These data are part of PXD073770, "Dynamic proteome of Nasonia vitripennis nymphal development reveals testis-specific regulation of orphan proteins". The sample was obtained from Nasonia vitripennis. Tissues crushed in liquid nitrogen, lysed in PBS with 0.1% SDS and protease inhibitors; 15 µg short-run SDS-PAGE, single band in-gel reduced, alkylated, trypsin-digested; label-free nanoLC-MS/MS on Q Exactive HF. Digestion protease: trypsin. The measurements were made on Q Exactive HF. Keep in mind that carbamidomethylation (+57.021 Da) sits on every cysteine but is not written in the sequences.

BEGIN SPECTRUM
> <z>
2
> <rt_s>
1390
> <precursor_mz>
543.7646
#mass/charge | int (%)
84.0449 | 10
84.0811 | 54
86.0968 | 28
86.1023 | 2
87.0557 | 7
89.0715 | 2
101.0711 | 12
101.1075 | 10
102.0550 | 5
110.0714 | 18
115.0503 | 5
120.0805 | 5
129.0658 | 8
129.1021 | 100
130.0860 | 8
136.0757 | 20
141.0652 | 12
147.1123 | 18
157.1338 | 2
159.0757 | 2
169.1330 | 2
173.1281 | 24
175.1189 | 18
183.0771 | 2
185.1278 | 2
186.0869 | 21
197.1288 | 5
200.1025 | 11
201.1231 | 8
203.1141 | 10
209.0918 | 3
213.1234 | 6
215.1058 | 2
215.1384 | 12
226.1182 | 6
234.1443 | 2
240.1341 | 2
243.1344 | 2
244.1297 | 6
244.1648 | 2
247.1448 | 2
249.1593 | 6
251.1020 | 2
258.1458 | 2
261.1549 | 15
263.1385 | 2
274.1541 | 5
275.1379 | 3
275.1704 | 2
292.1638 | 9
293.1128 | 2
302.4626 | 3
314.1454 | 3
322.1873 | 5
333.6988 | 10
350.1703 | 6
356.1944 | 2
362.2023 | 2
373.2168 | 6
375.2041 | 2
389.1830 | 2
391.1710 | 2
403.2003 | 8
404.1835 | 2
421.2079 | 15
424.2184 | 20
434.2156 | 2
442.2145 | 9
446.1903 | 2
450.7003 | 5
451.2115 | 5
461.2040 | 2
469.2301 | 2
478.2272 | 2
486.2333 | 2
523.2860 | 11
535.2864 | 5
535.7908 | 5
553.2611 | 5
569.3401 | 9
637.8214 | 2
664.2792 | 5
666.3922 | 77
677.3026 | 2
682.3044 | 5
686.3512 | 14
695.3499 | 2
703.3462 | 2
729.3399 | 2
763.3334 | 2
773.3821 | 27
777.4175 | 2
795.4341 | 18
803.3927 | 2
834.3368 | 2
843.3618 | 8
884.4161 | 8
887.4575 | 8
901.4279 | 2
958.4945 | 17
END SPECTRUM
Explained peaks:
y1+ +K: 147.1123
y2+ +N: 261.1549
y3+ +Y: 424.2184
y4+ +V: 523.2860
y5+ +Y: 686.3512
y6+ +S: 773.3821
b2+ +GG: 115.0503
b3+ +A: 186.0869
b4+ +Q: 314.1454
y1-H2O+: 129.1021
y1-NH3+: 130.0860
y2-NH3+: 244.1297
y7-NH3+: 884.4161
y7-H2O++: 442.2145
y8-NH3++: 478.2272
a2+: 87.0557
internal SYV: 350.1703
Imm-Q-NH3: 84.0449
Imm-K-NH3: 84.0811
Imm-Q: 101.0711
Imm-K: 101.1075
Imm-Y: 136.0757
Leading candidate: GGAQSYVYNK (confidence 0.99)
PTMs: none
Formula: C48H71N13O16
Monoisotopic mass: 1085.5142 Da
Share of listed intensity explained: 44%
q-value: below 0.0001
Neutral mass: 1085.515 Da
Order not shown by the fragments: none
Further peaks fit a co-eluting peptide: KYEPPVPTR/2 at m/z 543.80, with y1+ 175.1189, b2+ 292.1638, y3+ 373.2168, b3+ 421.2079, y5+ 569.3401, y6+ 666.3922, y7+ 795.4341, y8+ 958.4945